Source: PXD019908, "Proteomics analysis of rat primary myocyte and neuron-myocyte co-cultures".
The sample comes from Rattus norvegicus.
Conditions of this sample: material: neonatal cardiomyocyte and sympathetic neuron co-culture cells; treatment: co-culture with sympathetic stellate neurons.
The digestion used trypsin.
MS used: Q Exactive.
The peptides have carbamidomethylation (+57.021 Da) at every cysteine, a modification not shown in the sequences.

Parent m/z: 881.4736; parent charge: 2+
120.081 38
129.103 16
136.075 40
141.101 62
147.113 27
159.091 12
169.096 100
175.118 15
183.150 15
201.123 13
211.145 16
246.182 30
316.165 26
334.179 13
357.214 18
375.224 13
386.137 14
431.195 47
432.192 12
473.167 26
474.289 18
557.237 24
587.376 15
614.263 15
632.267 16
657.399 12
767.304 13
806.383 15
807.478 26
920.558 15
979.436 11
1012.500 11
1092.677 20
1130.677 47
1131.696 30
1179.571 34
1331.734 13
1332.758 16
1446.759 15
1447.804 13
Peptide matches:
1) PAFDGGSPIIGYLVEVK (very high)
PTMs: none | Error: -1.3 ppm | Backbone bonds with an ion: 11 of 16 | Precursor neutral mass: 1760.933 Da | Order not shown by the fragments: P1-A2, G5-S7, P8-I9, I10-G11
Peak identities: 120.081 F immonium, 129.103 y(1)-18, 136.075 Y immonium, 141.101 a(2), 147.113 y(1), 169.096 b(2), 183.150 PI-28 internal, 211.145 PI internal, 246.182 y(2), 316.165 b(3), 357.214 y(3)-18, 375.224 y(3), 431.195 b(4), 474.289 y(4), 587.376 y(5), 614.263 b(7)-18, 632.267 b(7), 657.399 PIIGYL internal, 920.558 y(8), 1012.500 b(11), 1130.677 y(10), 1331.734 y(13), 1446.759 y(14)